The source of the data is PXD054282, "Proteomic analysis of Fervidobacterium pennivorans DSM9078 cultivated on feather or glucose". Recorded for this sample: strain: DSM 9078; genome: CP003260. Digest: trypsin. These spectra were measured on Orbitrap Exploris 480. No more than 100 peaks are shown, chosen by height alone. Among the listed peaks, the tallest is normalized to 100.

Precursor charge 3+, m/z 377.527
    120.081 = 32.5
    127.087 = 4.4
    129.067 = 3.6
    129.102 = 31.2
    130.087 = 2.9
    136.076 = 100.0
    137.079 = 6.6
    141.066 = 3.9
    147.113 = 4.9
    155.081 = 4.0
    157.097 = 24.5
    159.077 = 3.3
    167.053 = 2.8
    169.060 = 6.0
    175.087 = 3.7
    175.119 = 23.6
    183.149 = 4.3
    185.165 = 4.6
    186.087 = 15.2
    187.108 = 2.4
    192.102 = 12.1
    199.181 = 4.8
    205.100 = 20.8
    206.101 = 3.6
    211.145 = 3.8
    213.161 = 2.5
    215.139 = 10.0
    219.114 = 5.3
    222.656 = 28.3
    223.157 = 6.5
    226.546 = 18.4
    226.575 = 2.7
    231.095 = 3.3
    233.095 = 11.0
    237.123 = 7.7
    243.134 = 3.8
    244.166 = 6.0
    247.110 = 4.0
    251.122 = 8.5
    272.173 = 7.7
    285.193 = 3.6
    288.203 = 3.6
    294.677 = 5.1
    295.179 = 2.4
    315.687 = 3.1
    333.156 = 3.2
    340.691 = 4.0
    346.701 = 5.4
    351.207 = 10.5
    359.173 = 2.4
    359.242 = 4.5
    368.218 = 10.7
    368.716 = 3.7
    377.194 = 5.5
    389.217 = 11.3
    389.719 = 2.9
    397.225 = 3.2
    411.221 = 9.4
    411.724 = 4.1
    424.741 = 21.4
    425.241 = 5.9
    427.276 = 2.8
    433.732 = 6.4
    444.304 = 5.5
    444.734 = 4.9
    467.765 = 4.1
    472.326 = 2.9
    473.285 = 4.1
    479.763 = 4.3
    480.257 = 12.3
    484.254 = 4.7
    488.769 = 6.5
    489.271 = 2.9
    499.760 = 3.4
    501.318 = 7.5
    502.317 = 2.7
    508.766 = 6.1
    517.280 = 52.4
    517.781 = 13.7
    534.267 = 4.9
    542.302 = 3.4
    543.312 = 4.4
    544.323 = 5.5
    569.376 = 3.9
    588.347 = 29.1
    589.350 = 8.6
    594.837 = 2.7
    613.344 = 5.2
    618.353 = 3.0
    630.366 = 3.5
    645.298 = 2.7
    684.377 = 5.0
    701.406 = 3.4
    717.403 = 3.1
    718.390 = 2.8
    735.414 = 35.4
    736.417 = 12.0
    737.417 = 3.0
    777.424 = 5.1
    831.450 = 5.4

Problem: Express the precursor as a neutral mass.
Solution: Result 1129.559 Da; calc: (m/z − 1.00728) × 3.

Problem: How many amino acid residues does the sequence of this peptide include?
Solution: Residues: 9.

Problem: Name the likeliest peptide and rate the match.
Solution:
  YTMFSTKPR - 0.99

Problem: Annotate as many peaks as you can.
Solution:
imm(F)	120.08
imm(Y)	136.08
imm(Y) 13C	137.08
y1+	175.12
a2+	237.12
b2-H2O+	247.11
y2+	272.17
y5++	294.68
y5++ 13C	295.18
y7++	433.73
y8++	484.25
y4+	501.32
y4+ 13C	502.32
y5+	588.35
y5+ 13C	589.35
y6-H2O+	717.40
y6-NH3+	718.39
y6+	735.41
y6+ 13C	736.42
y6+ 13C2	737.42

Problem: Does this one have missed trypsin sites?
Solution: None were missed.

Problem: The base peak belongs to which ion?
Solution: m/z 136.076 is identified as imm(Y), representing the immonium ion of tyrosine.

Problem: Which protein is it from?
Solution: NADH-quinone oxidoreductase, E subunit (Ferpe_1117, H9UCH5), residues 66 to 74.